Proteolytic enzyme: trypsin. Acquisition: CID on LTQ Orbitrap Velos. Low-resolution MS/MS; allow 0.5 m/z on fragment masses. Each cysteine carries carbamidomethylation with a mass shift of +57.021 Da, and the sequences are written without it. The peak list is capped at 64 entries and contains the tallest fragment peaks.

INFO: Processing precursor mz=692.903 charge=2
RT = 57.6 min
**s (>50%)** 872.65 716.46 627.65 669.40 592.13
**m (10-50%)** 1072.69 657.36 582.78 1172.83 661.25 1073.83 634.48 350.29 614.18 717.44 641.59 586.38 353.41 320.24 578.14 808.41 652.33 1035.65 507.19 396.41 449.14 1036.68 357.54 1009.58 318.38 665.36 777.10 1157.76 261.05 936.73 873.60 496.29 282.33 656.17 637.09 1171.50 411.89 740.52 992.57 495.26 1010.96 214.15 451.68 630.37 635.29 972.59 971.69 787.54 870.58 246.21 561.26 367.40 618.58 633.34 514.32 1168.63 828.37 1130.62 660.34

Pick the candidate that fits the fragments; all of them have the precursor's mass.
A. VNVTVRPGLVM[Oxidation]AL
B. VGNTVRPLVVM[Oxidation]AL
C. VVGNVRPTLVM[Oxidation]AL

A

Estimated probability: 99%
Peak identities: 214.15 b2, 350.29 y3, 495.26 b5-H2O, 496.29 b5-NH3, 586.38 y11 2+, 592.13 b11 2+, 627.65 b12 2+, 669.40 b6, 716.46 y7, 717.44 y7 13C, 872.65 y8, 873.60 y8 13C, 936.73 b9, 971.69 y9, 1035.65 b10, 1072.69 y10, 1073.83 y10 13C